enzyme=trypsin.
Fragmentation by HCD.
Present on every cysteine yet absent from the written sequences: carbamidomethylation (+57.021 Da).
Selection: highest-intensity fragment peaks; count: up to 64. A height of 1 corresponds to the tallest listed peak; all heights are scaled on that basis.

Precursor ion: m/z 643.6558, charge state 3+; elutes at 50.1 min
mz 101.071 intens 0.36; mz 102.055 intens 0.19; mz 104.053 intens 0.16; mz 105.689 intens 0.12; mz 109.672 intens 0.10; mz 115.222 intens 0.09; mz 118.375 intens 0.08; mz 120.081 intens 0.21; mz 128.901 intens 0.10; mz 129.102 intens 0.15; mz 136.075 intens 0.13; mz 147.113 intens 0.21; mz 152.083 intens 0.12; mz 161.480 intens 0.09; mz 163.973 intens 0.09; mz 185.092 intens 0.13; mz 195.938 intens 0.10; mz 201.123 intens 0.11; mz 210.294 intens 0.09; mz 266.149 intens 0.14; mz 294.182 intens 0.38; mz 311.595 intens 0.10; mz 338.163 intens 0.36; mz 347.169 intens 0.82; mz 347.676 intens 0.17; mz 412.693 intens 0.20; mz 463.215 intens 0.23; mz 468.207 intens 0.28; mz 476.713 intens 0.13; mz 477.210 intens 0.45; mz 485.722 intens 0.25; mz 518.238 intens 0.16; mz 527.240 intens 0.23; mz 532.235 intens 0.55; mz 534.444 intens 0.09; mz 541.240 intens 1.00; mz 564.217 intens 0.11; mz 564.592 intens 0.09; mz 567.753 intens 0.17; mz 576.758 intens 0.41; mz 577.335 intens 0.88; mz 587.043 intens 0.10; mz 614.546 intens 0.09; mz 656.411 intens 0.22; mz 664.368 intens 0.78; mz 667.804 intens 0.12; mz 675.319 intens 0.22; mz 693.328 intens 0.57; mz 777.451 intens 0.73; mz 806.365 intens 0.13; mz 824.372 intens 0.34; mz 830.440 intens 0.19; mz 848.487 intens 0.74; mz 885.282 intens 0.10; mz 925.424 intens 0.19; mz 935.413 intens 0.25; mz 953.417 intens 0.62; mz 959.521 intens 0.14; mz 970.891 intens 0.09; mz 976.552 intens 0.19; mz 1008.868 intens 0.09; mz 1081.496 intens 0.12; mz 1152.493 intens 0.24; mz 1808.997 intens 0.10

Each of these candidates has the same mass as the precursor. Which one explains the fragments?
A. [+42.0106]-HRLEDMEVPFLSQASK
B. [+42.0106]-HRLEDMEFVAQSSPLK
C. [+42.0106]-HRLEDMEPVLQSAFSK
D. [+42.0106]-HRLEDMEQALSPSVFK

D, namely [+42.0106]-HRLEDMEQALSPSVFK.

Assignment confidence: confident
Fragment annotation: 101.071 [imm(Q)], 102.055 [imm(E)], 104.053 [imm(M)], 120.081 [imm(F)], 129.102 [y1-H2O], 147.113 [y1], 152.083 [a1], 185.092 [internal SP], 201.123 [internal LS], 294.182 [y2], 338.163 [b5-H2O++], 347.169 [b5++], 412.693 [b6++], 468.207 [b7-H2O++], 477.210 [b7++], 532.235 [b8-H2O++], 541.240 [b8++], 567.753 [b9-H2O++], 576.758 [b9++], 577.335 [y5], 664.368 [y6], 667.804 [b11-H2O++], 675.319 [b5-H2O], 693.328 [b5], 777.451 [y7], 806.365 [b6-H2O], 824.372 [b6], 848.487 [y8], 925.424 [a7], 935.413 [b7-H2O], 953.417 [b7], 959.521 [y9-NH3], 976.552 [y9]